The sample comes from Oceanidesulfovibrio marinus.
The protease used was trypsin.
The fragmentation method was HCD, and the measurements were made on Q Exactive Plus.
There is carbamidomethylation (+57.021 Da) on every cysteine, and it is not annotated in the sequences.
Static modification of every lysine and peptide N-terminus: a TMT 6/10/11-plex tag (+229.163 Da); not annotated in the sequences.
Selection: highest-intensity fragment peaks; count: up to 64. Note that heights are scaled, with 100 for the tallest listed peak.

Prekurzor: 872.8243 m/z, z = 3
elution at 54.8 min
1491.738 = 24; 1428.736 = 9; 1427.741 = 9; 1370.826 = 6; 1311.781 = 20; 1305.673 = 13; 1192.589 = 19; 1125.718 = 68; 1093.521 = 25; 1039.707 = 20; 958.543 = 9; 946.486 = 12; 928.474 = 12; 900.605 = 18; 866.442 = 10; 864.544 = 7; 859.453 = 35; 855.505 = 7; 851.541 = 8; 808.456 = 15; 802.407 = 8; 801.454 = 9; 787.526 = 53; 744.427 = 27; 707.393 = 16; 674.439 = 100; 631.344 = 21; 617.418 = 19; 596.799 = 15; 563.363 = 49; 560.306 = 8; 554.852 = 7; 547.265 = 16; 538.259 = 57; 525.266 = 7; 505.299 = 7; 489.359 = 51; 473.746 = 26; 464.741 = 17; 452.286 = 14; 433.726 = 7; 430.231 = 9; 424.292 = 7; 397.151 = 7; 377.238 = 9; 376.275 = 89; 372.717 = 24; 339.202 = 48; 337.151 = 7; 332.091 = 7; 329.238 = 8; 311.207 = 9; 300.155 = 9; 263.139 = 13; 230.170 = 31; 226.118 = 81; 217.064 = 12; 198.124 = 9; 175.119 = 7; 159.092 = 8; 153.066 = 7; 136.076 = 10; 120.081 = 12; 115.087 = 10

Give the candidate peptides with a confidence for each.
  VACALDSM[Oxidation]VLGEPQILGQLK - 99%

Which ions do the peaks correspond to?
376.275 is y1; 489.359 is y2; 617.418 is y3; 674.439 is y4; 787.526 is y5; 900.605 is y6; 1125.718 is y8; 563.363 is y8^2; 1311.781 is y10; 329.238 is b1; 560.306 is b3; 631.344 is b4; 744.427 is b5; 859.453 is b6; 946.486 is b7; 1093.521 is b8; 1192.589 is b9; 1305.673 is b10; 1491.738 is b12; 554.852 is y8-NH3^2; 928.474 is b7-H2O; 1427.741 is b12-CH4SO; 198.124 is int(PQ-CO); 226.118 is int(PQ); 300.155 is int(ALD); 339.202 is int(PQI); 452.286 is int(PQIL); 230.170 is whole tag; 1428.736 is b12-CH4SO M+1

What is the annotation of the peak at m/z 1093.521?
The signal at m/z 1093.521 corresponds to b8, namely the first 8 residues (VACALDSM), charge 1+.

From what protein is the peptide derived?
Glutamyl-tRNA reductase (hemA, A0A6P1ZJA1), residues 116 to 135.